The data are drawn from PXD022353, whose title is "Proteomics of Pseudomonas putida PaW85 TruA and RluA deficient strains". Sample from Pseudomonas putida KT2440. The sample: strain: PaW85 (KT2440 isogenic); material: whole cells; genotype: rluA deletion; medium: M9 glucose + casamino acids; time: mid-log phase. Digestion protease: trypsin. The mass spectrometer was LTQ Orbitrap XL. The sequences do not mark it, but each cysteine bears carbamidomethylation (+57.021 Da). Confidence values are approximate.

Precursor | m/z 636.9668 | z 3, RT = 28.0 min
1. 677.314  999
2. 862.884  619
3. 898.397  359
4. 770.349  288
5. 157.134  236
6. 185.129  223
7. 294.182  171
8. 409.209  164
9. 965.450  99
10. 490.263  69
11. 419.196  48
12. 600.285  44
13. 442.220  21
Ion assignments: 965.450 [y7]; 600.285 [y9++]; 677.314 [y11++]; 770.349 [y13++]; 862.884 [y15++]; 898.397 [y16++]; 185.129 [b2]; 157.134 [a2]
Proposed sequence: IAGQGEPGPHHEHHYSR (90%)
Modifications: none
Molecular formula: C82H117N29O25
Calculated mass: 1907.8775 Da
Source protein: Metal ion transporter (PP_5322, Q88C61)
Location: 180-196
Precursor neutral mass: 1907.879 Da